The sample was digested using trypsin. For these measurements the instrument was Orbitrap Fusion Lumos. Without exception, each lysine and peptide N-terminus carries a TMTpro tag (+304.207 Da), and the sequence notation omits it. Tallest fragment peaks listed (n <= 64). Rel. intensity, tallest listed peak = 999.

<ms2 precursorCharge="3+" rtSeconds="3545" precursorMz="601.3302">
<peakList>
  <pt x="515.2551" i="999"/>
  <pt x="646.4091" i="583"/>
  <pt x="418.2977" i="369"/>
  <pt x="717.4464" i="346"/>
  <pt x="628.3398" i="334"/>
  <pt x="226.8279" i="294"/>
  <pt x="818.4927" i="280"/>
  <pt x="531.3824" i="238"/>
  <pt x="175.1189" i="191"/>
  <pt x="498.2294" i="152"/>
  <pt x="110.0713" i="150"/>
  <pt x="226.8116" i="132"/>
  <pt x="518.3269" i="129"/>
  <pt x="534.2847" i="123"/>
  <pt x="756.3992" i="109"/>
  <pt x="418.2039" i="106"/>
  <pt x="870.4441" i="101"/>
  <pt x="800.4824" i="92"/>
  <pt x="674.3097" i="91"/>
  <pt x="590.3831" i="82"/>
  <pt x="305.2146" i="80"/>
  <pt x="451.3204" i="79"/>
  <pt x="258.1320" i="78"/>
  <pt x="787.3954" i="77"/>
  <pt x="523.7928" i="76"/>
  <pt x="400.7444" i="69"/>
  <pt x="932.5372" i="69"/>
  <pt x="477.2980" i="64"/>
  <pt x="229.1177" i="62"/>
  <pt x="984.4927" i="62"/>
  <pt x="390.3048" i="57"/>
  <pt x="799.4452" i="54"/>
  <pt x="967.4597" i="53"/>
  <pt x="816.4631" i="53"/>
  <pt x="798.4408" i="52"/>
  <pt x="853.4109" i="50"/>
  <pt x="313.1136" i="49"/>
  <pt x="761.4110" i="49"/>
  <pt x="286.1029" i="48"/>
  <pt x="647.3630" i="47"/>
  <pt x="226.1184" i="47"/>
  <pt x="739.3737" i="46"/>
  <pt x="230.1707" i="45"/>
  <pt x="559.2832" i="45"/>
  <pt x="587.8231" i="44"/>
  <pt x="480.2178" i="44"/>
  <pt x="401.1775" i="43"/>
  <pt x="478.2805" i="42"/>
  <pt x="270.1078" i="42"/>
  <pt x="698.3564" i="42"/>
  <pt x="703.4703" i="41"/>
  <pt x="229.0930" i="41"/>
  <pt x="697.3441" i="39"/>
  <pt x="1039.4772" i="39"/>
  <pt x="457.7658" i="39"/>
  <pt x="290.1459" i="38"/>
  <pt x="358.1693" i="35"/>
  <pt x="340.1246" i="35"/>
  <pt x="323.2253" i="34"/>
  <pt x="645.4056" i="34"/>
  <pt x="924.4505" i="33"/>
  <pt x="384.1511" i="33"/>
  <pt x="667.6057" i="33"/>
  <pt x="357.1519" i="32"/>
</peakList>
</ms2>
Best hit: ILDATNNQLPQDR [90%] / IIDATNNQLPQDR [5%]
I/L variants: identical fragment masses.
Mods: only the fixed ones; Mass error: +1.8 ppm; Backbone bonds with an ion: 12 of 12; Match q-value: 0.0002
What each peak is for the first candidate:
175.1189,y1
226.1184,int PQ
229.0930,int NN
229.1177,int LD
258.1320,y4++
290.1459,y2
305.2146,intact tag
357.1519,int NNQ
390.3048,a1
401.1775,y3-NH3
418.2039,y3
418.2977,b1
498.2294,y4-NH3
515.2551,y4
531.3824,b2
628.3398,y5
646.4091,b3
717.4464,b4
739.3737,y6-NH3
756.3992,y6
800.4824,b5-H2O
818.4927,b5
853.4109,y7-NH3
870.4441,y7
932.5372,b6
967.4597,y8-NH3
984.4927,y8